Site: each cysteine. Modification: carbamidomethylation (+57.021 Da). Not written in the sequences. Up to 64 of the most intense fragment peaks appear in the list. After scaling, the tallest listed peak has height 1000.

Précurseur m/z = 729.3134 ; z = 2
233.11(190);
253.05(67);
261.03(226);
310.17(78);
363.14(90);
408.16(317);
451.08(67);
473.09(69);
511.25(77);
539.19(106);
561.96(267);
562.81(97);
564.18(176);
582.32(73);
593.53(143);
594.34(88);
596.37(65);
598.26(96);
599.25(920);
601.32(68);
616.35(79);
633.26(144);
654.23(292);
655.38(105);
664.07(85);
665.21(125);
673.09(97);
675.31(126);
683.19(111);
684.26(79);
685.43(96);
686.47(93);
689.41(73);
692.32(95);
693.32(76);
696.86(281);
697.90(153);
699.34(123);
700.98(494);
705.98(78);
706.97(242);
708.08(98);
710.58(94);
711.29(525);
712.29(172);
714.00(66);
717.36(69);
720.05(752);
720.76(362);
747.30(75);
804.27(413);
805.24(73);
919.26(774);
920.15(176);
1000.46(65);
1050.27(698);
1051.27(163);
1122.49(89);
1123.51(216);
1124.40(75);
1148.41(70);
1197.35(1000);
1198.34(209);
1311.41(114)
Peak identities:
310.17 y2+
473.09 y3+
633.26 y4+
747.30 y5+
804.27 y6+
919.26 y7+
1050.27 y8+
1197.35 y9+
599.25 y9++
261.03 b2+
408.16 b3+
539.19 b4+
654.23 b5+
711.29 b6+
1148.41 b9+
1311.41 b10+
451.08 y7-H2O++
233.11 a2+
511.25 a4+
720.05 p-H2O++
655.38 b5+ iso1
712.29 b6+ iso1
805.24 y6+ iso1
920.15 y7+ iso1
1051.27 y8+ iso1
1198.34 y9+ iso1
Likeliest peptide: FLFMDGNCYYK
How sure: firm, 99%
Chemical formula: C68H92N14O18S2 | Calculated mass: 1456.6155 Da | Error: -2.3 ppm | Cleavages seen: 9 of 10 | Residues the ladder does not order: F1-L2

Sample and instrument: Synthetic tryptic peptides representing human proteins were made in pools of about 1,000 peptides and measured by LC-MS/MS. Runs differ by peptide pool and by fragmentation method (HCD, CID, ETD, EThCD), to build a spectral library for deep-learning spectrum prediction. Sample details: run type: standard; material: synthetic tryptic peptide pool. Fragmentation was carried out by CID, with Orbitrap Fusion ETD as the instrument. Fragment m/z values are accurate only to about 0.5. No biological sample was used; the peptides were synthesised.